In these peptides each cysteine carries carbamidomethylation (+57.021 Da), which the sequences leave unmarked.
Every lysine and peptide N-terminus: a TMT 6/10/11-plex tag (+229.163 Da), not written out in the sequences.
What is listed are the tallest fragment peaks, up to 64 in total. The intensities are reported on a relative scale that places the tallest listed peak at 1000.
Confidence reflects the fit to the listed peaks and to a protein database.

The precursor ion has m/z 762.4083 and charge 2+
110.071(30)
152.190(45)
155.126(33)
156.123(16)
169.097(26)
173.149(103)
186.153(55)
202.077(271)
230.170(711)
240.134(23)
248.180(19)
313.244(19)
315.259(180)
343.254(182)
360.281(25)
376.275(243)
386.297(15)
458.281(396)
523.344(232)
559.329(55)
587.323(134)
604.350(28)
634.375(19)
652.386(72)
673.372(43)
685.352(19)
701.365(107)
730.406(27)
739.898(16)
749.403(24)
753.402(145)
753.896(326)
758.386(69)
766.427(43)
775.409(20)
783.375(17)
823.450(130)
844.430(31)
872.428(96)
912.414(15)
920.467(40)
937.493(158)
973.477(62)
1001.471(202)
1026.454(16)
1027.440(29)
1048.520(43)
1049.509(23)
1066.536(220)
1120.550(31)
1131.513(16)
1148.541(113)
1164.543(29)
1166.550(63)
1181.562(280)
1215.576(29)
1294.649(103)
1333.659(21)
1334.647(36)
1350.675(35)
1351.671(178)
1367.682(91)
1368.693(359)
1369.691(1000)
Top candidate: IDENGNEFK (99%)
Elemental formula: C61[13C]8H108N14[15N]2O22
Monoisotopic mass: 1522.8033 Da
Cleavages seen: 8 of 8
Cleavage: one end was not made by the enzyme
Order not shown by the fragments: none
Explained peaks:
376.275 → y1
523.344 → y2
652.386 → y3
766.427 → y4
823.450 → y5
937.493 → y6
1066.536 → y7
1181.562 → y8
343.254 → b1
458.281 → b2
587.323 → b3
701.365 → b4
758.386 → b5
872.428 → b6
1001.471 → b7
1148.541 → b8
634.375 → y3-H2O
749.403 → y4-NH3
920.467 → y6-NH3
1048.520 → y7-H2O
1049.509 → y7-NH3
1164.543 → y8-NH3
1131.513 → b8-NH3
315.259 → a1
559.329 → a3
673.372 → a4
844.430 → a6
973.477 → a7
1120.550 → a8
753.402 → precursor-H2O²⁺
753.896 → precursor-NH3²⁺
230.170 → tag ion

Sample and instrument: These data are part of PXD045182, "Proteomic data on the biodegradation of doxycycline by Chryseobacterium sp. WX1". The sample material stems from Chryseobacterium sp. P567. The peptides result from digestion with trypsin. Spectra from Orbitrap Exploris 480, fragmentation method HCD.